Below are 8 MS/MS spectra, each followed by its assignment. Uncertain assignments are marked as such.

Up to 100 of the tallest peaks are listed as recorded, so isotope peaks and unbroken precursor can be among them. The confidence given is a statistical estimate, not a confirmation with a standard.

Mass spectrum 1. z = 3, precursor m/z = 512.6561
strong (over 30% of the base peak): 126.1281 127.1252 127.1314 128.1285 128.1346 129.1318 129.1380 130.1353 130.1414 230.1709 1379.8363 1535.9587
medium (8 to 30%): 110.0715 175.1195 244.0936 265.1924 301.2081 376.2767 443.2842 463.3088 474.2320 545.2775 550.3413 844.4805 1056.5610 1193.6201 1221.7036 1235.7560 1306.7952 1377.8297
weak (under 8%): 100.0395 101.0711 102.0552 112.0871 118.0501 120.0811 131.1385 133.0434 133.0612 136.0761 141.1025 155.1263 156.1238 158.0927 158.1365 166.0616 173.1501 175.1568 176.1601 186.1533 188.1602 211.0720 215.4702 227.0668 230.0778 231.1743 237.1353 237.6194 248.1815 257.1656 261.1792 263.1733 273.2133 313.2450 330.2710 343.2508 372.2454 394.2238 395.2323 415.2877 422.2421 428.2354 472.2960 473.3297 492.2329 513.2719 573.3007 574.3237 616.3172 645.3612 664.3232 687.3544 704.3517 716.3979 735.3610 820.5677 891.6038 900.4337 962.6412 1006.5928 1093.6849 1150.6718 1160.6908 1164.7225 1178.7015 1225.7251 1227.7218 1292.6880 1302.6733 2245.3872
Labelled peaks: 129.1318 -> reporter ion, 128.1285 -> reporter ion, 130.1414 -> reporter ion, 127.1314 -> reporter ion, 230.1709 -> tag ion, 1535.9587 -> precursor, 130.1353 -> reporter ion, 127.1252 -> reporter ion, 126.1281 -> reporter ion, 129.1380 -> reporter ion, 128.1346 -> reporter ion, 376.2767 -> y1, 301.2081 -> b1, 1235.7560 -> y8, 443.2842 -> b3, 372.2454 -> b2, 273.2133 -> a1, 574.3237 -> b4, 962.6412 -> y5, 231.1743 -> tag ion+i, 891.6038 -> y4, 1164.7225 -> y7, 1093.6849 -> y6, 645.3612 -> b5, 820.5677 -> y3, 131.1385 -> reporter ion, 716.3979 -> b6, 415.2877 -> a3, 1160.6908 -> b8
Peptide: (+229.16)-AAAMAASK(+229.16)K(+229.16), very likely
Mods: a TMT 6/10/11-plex tag on the N-terminus, a TMT 6/10/11-plex tag on K8 and a TMT 6/10/11-plex tag on K9 | Molecular formula: C59[13C]12H125N14[15N]3O17S | Precursor mass error: -0.6 ppm | Observed mass: 1534.946 Da

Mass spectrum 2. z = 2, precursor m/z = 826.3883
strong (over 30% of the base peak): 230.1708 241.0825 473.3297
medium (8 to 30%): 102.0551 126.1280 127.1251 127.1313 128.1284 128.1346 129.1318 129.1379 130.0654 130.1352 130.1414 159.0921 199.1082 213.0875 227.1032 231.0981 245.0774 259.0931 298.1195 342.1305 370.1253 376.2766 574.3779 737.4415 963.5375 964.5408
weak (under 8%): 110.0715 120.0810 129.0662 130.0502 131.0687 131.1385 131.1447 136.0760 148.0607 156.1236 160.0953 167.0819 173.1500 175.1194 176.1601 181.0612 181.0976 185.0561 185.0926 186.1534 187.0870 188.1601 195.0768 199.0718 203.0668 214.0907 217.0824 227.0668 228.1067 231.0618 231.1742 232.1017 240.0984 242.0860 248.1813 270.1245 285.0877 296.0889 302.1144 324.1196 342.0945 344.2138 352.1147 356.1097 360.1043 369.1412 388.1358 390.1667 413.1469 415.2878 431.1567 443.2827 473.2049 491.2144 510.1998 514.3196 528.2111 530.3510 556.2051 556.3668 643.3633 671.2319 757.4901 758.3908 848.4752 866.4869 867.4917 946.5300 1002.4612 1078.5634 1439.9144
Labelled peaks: 230.1708 -> tag ion, 129.1318 -> reporter ion, 102.0551 -> imm E, 127.1313 -> reporter ion, 128.1284 -> reporter ion, 127.1251 -> reporter ion, 130.1414 -> reporter ion, 126.1280 -> reporter ion, 130.1352 -> reporter ion, 129.1379 -> reporter ion, 128.1346 -> reporter ion, 175.1194 -> y1, 344.2138 -> b1, 136.0760 -> imm Y, 110.0715 -> imm H, 758.3908 -> b4, 231.1742 -> tag ion+i, 131.1385 -> reporter ion, 131.1447 -> reporter ion
Peptide: (+229.16)-NHYNEEM(+15.99)SNLR, very likely
Mods: a TMT 6/10/11-plex tag on the N-terminus and oxidation on M7 | Molecular formula: C65[13C]4H107N20[15N]O24S | Precursor mass error: -0.2 ppm | Observed mass: 1650.762 Da

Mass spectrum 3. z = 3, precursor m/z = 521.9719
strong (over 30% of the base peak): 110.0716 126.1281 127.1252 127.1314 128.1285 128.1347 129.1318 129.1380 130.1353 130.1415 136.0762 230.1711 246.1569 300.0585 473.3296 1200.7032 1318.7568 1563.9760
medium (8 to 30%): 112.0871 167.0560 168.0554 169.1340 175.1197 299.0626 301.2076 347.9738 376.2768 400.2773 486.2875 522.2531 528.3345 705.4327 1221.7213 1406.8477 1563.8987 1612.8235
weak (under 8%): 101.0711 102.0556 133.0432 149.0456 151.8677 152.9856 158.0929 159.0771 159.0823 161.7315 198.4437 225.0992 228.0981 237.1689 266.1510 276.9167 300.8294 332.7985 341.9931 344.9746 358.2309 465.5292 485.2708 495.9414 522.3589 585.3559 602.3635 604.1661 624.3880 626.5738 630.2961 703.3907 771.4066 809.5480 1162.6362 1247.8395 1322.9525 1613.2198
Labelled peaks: 129.1318 -> reporter ion, 130.1353 -> reporter ion, 230.1711 -> tag ion, 127.1252 -> reporter ion, 128.1285 -> reporter ion, 130.1415 -> reporter ion, 127.1314 -> reporter ion, 129.1380 -> reporter ion, 126.1281 -> reporter ion, 246.1569 -> y2, 128.1347 -> reporter ion, 1318.7568 -> b7, 175.1197 -> y1, 1563.8987 -> precursor, 486.2875 -> b2, 112.0871 -> imm R-NH3, 158.0929 -> y1-NH3, 585.3559 -> b3, 358.2309 -> b1, 101.0711 -> imm Q, 602.3635 -> b6²⁺
Peptide: (+229.16)-QQVFK(+229.16)NDAR, near certain
Mods: a TMT 6/10/11-plex tag on the N-terminus and a TMT 6/10/11-plex tag on K5 | Molecular formula: C63[13C]8H116N18[15N]2O19 | Precursor mass error: +0.3 ppm | Observed mass: 1562.894 Da

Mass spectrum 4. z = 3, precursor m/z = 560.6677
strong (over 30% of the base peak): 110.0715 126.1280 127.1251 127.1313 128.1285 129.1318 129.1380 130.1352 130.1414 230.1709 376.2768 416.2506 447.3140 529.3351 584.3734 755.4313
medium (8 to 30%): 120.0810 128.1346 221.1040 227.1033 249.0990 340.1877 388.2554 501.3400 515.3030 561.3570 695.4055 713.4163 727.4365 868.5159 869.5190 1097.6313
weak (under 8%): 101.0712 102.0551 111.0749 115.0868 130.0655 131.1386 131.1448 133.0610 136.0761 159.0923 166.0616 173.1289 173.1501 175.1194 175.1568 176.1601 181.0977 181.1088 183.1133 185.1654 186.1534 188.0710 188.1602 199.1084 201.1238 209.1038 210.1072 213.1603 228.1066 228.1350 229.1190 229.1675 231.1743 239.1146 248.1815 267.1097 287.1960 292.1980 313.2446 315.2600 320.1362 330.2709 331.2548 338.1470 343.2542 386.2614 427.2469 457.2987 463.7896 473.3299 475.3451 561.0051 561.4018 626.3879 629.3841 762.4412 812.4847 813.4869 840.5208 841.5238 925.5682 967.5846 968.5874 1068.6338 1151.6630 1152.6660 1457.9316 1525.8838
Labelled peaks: 447.3140 -> y2, 529.3351 -> b2, 755.4313 -> b4, 584.3734 -> y3, 110.0715 -> imm H, 376.2768 -> y1, 230.1709 -> tag ion, 129.1318 -> reporter ion, 416.2506 -> b1, 128.1285 -> reporter ion, 130.1352 -> reporter ion, 127.1313 -> reporter ion, 129.1380 -> reporter ion, 130.1414 -> reporter ion, 126.1280 -> reporter ion, 127.1251 -> reporter ion, 128.1346 -> reporter ion, 713.4163 -> y4, 695.4055 -> y4-H2O, 868.5159 -> b5, 727.4365 -> a4, 227.1033 -> int(PE), 501.3400 -> a2, 388.2554 -> a1, 249.0990 -> int(EH-H2O), 340.1877 -> int(LPE), 267.1097 -> int(EH), 231.1743 -> tag ion+i, 102.0551 -> imm E, 209.1038 -> int(HA), 626.3879 -> b3, 111.0749 -> imm H+i, 812.4847 -> y5, 840.5208 -> a5, 813.4869 -> y5+i, 185.1654 -> int(LV-CO), 131.1386 -> reporter ion, 199.1084 -> int(PE-CO), 201.1238 -> int(VE-CO), 181.1088 -> int(HA-CO), 967.5846 -> b6, 159.0923 -> imm W, 338.1470 -> int(EHA), 1151.6630 -> y8, 228.1066 -> int(PE)+i, 213.1603 -> int(LV), 210.1072 -> int(HA)+i, 239.1146 -> int(EH-CO), 229.1190 -> int(VE), 925.5682 -> y6, 131.1448 -> reporter ion, 320.1362 -> int(EHA-H2O)
Peptide: (+229.16)-WLPELVEHAK(+229.16), near certain
Mods: a TMT 6/10/11-plex tag on the N-terminus and a TMT 6/10/11-plex tag on K10 | Molecular formula: C74[13C]8H128N16[15N]2O19 | Precursor mass error: +0.0 ppm | Observed mass: 1678.981 Da

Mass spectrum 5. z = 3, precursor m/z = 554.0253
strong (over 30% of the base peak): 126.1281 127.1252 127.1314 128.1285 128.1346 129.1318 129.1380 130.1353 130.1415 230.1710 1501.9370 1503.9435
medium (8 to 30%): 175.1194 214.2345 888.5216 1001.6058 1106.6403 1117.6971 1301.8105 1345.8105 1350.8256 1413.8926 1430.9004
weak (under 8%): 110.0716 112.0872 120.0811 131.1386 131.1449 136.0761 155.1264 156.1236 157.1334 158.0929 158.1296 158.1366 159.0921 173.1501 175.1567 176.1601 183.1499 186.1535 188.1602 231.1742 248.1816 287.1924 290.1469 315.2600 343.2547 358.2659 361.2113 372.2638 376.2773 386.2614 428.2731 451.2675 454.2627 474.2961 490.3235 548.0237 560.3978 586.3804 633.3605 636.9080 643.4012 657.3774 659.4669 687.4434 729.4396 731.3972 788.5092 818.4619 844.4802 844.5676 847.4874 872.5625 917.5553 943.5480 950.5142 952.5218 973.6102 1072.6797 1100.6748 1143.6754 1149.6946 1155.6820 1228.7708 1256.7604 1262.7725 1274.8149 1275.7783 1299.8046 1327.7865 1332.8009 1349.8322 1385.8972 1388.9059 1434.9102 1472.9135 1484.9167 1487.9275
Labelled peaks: 129.1318 -> reporter ion, 127.1314 -> reporter ion, 128.1285 -> reporter ion, 127.1252 -> reporter ion, 126.1281 -> reporter ion, 130.1415 -> reporter ion, 130.1353 -> reporter ion, 129.1380 -> reporter ion, 230.1710 -> tag ion, 128.1346 -> reporter ion, 1001.6058 -> b5, 1100.6748 -> b6, 560.3978 -> y3, 358.2659 -> a2, 1274.8149 -> y7, 872.5625 -> b4, 973.6102 -> a5, 1072.6797 -> a6, 917.5553 -> y6, 659.4669 -> y4, 386.2614 -> b2, 287.1924 -> b1, 844.5676 -> a4, 788.5092 -> y5, 231.1742 -> tag ion+i, 131.1449 -> reporter ion, 131.1386 -> reporter ion, 687.4434 -> y8²⁺, 548.0237 -> precursor-H2O³⁺, 372.2638 -> b3²⁺, 428.2731 -> b4-NH3²⁺
Peptide: (+229.16)-GVK(+229.16)EEVK(+229.16)LA, very likely
Mods: a TMT 6/10/11-plex tag on the N-terminus, a TMT 6/10/11-plex tag on K3 and a TMT 6/10/11-plex tag on K7 | Molecular formula: C67[13C]12H137N14[15N]3O20 | Precursor mass error: +0.1 ppm | Observed mass: 1659.054 Da

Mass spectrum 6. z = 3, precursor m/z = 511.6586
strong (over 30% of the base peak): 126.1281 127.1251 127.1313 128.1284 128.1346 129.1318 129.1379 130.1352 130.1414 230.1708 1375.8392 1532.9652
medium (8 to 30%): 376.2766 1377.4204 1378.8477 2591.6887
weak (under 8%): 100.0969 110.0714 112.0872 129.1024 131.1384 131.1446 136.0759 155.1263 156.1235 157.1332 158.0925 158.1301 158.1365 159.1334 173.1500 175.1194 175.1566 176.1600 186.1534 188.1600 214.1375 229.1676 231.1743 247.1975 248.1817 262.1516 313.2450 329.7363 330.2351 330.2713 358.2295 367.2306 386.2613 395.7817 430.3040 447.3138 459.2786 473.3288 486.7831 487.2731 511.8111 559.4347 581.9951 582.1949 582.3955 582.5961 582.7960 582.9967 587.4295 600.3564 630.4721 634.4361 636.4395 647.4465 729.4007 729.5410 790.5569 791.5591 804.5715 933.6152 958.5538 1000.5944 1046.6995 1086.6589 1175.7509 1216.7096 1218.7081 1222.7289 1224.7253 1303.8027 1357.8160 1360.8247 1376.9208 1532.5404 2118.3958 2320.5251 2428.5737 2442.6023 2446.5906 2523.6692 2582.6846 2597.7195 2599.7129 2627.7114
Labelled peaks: 129.1318 -> reporter ion, 127.1313 -> reporter ion, 127.1251 -> reporter ion, 128.1284 -> reporter ion, 126.1281 -> reporter ion, 130.1414 -> reporter ion, 130.1352 -> reporter ion, 129.1379 -> reporter ion, 230.1708 -> tag ion, 128.1346 -> reporter ion, 1532.9652 -> precursor, 376.2766 -> y1, 487.2731 -> b2, 231.1743 -> tag ion+i, 131.1384 -> reporter ion, 131.1446 -> reporter ion, 330.2351 -> a1, 358.2295 -> b1, 804.5715 -> y3, 447.3138 -> y2, 1175.7509 -> y6, 1046.6995 -> y5, 1086.6589 -> b5, 729.4007 -> b4, 933.6152 -> y4, 459.2786 -> a2, 600.3564 -> b3
Peptide: (+229.16)-QELEK(+229.16)AK(+229.16), likely; else (+229.16)-QEIEK(+229.16)AK(+229.16), long shot
Observed mass: 1531.954 Da

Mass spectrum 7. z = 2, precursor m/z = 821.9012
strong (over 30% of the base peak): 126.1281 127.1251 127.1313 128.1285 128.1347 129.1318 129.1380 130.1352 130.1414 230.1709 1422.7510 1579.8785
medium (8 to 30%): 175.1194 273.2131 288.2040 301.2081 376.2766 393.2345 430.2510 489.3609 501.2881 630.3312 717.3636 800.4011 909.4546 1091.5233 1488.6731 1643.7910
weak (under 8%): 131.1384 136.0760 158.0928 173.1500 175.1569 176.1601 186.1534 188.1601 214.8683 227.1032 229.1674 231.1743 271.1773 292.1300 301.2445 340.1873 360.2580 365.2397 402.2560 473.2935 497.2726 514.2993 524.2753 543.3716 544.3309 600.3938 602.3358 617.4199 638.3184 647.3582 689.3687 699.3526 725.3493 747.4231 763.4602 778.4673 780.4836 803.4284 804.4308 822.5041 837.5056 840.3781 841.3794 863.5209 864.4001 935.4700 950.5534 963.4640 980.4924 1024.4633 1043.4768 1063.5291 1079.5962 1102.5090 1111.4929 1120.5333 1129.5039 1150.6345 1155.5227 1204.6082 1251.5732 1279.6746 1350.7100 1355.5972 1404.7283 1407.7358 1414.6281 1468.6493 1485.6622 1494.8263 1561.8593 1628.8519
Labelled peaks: 230.1709 -> tag ion, 129.1318 -> reporter ion, 130.1352 -> reporter ion, 127.1251 -> reporter ion, 128.1347 -> reporter ion, 129.1380 -> reporter ion, 128.1285 -> reporter ion, 127.1313 -> reporter ion, 126.1281 -> reporter ion, 130.1414 -> reporter ion, 288.2040 -> y2, 175.1194 -> y1, 393.2345 -> b1, 365.2397 -> a1, 497.2726 -> y4-NH3, 803.4284 -> y7, 136.0760 -> imm Y, 231.1743 -> tag ion+i, 524.2753 -> b2, 840.3781 -> b5, 514.2993 -> y4, 271.1773 -> y2-NH3, 158.0928 -> y1-NH3, 1129.5039 -> b8, 1024.4633 -> b7-H2O, 131.1384 -> reporter ion, 1102.5090 -> y10-NH3, 638.3184 -> b3, 1111.4929 -> b8-H2O, 725.3493 -> b4, 1355.5972 -> b10
Peptide: (+229.16)-YMNSDTTSPELR, very likely
Mods: a TMT 6/10/11-plex tag on the N-terminus | Molecular formula: C66[13C]4H112N17[15N]O25S | Precursor mass error: +0.4 ppm | Observed mass: 1641.788 Da

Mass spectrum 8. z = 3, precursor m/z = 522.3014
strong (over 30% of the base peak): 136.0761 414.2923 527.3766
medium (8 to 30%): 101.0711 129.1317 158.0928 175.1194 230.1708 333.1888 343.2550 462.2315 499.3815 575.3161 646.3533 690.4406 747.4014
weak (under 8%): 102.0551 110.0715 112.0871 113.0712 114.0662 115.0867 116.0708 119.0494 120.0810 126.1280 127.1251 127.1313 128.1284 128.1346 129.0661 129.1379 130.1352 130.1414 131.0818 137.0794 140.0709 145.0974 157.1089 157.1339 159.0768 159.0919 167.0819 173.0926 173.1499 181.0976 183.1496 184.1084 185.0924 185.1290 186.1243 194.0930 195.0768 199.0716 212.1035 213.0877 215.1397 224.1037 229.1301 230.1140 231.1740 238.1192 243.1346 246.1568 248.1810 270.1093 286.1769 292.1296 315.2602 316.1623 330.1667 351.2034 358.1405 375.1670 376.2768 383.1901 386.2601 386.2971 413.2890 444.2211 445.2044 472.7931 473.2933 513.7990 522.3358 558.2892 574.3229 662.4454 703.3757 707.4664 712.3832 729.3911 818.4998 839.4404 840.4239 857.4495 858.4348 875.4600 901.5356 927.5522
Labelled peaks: 527.3766 -> b3, 136.0761 -> imm Y, 414.2923 -> b2, 575.3161 -> y5, 690.4406 -> b4, 462.2315 -> y4, 175.1194 -> y1, 333.1888 -> y3, 343.2550 -> b1, 747.4014 -> y7, 646.3533 -> y6, 230.1708 -> tag ion, 101.0711 -> imm Q, 499.3815 -> a3, 158.0928 -> y1-NH3, 129.1317 -> reporter ion, 818.4998 -> b5, 128.1284 -> reporter ion, 662.4454 -> a4, 130.1414 -> reporter ion, 127.1313 -> reporter ion, 212.1035 -> int(QT-H2O), 127.1251 -> reporter ion, 901.5356 -> b6-H2O, 315.2602 -> a1, 316.1623 -> y3-NH3, 130.1352 -> reporter ion, 126.1280 -> reporter ion, 129.1379 -> reporter ion, 386.2971 -> a2, 229.1301 -> y2-NH3, 157.1339 -> int(AL-CO), 128.1346 -> reporter ion, 858.4348 -> y8-NH3, 137.0794 -> imm Y+i, 444.2211 -> y4-H2O, 243.1346 -> int(IE), 145.0974 -> int(TA-CO), 246.1568 -> y2, 185.1290 -> int(AL), 173.0926 -> int(TA), 445.2044 -> y4-NH3, 159.0768 -> int(SA), 292.1296 -> int(YQ), 215.1397 -> int(IE-CO), 102.0551 -> imm E, 875.4600 -> y8, 112.0871 -> imm R-NH3, 286.1769 -> int(TAI), 131.0818 -> int(SA-CO), 729.3911 -> y7-H2O, 857.4495 -> y8-H2O, 558.2892 -> y5-NH3, 230.1140 -> int(QT), 231.1740 -> tag ion+i, 157.1089 -> y1-H2O, 330.1667 -> int(IES)
Peptide: (+229.16)-LALYQTAIESAR, near certain
Mods: a TMT 6/10/11-plex tag on the N-terminus | Molecular formula: C67[13C]4H118N17[15N]O21 | Precursor mass error: +0.0 ppm | Observed mass: 1563.882 Da

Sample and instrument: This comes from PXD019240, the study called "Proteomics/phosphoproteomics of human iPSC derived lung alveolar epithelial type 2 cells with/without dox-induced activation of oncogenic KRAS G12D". Species: Homo sapiens. The protease used was trypsin. Note that the instrument was Q Exactive HF-X. Note that fragments of known charge are reported as if singly charged.